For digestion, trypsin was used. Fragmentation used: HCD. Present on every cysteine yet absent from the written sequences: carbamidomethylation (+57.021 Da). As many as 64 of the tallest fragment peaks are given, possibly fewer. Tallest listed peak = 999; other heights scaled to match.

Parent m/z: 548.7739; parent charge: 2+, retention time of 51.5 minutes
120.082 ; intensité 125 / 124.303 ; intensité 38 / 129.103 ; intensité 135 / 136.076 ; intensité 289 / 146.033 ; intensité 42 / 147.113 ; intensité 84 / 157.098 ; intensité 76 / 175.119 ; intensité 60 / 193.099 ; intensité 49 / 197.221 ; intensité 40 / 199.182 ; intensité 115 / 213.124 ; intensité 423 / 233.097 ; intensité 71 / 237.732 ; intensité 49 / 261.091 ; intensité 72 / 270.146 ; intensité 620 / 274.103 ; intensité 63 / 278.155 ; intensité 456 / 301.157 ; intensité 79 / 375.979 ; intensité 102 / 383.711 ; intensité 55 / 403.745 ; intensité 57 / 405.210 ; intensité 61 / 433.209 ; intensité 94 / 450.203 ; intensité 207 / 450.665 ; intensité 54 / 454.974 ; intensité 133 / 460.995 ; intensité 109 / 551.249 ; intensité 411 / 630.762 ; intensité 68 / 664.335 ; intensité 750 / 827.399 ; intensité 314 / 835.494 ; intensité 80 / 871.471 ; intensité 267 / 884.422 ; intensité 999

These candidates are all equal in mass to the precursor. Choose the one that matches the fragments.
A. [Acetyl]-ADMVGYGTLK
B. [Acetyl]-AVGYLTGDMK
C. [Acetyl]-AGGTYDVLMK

Final answer: B, [Acetyl]-AVGYLTGDMK. Matched fragment ions of the b and y series: 1 for A, 10 for B and 2 for C.

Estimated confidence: confident, 99%
Fragment annotation: y1-H2O at 129.10, immonium Y at 136.08, y1 at 147.11, internal-VG at 157.10, b2 at 213.12, b3 at 270.15, internal-TGD at 274.10, y2 at 278.16, b4 at 433.21, y4 at 450.20, y5 at 551.25, y6 at 664.34, y7 at 827.40, y8 at 884.42